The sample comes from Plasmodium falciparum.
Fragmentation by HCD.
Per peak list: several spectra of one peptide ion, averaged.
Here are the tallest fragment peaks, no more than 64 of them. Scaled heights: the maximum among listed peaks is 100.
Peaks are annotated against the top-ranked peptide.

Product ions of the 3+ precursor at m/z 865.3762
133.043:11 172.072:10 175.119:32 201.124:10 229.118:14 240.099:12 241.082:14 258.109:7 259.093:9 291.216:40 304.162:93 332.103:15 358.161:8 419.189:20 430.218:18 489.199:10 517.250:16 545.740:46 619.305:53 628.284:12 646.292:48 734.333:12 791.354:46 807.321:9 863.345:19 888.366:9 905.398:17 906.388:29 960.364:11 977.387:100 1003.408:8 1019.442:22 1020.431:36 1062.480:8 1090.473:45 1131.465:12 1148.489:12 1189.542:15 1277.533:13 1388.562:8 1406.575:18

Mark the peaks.
* 175.119 = y1 +R
* 304.162 = y2 +E
* 419.189 = y3 +D
* 619.305 = y5 +SL
* 734.333 = y6 +D
* 791.354 = y7 +G
* 905.398 = y8 +N
* 1019.442 = y9 +N
* 430.218 = b3 +(itraq4)-GNN
* 517.250 = b4 +S
* 646.292 = b5 +E
* 863.345 = b7 +C(cam)G
* 977.387 = b8 +N
* 1090.473 = b9 +I
* 1189.542 = b10 +V
* 888.366 = y8-17
* 1388.562 = y12-17
* 1131.465 = y20-17(2+)
* 628.284 = b5-18
* 960.364 = b8-17
* 1062.480 = a9
* 172.072 = int(GN)
* 201.124 = int(SL)
* 229.118 = int(VE)
* 240.099 = int(EQ-18)
* 241.082 = int(EE-18)
* 258.109 = int(EQ)
* 259.093 = int(EE)
* 332.103 = int(C(cam)GN)
* 358.161 = int(VEE)
* 133.043 = immonium C(cam)

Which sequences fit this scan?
{"(itraq4)-GNNSEC(cam)GNIVEEQNNGDSLDER": "98%"}